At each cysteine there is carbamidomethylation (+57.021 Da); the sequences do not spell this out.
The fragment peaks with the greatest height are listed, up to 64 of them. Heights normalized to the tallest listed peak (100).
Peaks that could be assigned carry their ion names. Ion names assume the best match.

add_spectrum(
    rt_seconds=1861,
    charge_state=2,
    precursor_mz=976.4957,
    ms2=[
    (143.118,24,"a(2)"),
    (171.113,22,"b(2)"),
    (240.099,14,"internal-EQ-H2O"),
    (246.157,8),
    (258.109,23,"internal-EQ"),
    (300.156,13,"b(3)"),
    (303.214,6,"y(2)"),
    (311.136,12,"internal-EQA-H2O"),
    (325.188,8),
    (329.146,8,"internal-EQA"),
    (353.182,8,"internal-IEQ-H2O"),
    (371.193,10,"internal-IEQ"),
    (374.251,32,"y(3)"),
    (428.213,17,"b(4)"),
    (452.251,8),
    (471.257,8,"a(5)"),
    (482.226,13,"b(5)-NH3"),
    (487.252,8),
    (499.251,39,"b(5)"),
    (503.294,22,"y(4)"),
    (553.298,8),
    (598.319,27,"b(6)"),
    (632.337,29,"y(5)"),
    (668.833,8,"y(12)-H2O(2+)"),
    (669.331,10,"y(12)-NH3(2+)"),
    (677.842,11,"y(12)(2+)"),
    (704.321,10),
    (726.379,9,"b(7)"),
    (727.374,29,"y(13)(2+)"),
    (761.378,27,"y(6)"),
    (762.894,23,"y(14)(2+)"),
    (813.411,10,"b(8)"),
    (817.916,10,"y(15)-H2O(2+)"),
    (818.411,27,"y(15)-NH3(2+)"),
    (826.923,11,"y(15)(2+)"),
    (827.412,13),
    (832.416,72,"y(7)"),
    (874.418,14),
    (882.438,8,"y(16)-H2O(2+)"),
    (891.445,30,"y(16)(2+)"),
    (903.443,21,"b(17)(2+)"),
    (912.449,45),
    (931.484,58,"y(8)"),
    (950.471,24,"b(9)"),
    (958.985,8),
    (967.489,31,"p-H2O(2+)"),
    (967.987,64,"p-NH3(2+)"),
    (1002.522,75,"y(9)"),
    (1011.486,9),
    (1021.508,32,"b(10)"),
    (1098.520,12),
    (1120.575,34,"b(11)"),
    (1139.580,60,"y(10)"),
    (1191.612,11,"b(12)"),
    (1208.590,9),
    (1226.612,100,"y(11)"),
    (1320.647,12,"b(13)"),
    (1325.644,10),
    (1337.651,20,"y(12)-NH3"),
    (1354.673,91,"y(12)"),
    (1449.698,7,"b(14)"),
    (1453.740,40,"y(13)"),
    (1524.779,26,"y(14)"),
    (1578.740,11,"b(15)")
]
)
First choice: GIEQAVQSHAVAEEEARK (confidence 99%)
Modified residues: none
Formula: C81H134N26O30
Monoisotopic mass: 1950.9759 Da
Error: +0.5 ppm
Protein's organism: Homo sapiens
Observed mass: 1950.977 Da

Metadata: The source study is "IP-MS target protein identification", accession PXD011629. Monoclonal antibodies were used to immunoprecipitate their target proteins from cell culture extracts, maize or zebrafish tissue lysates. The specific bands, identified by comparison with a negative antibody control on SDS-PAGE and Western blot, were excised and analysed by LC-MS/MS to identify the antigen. enzyme=trypsin. The fragments were produced by HCD.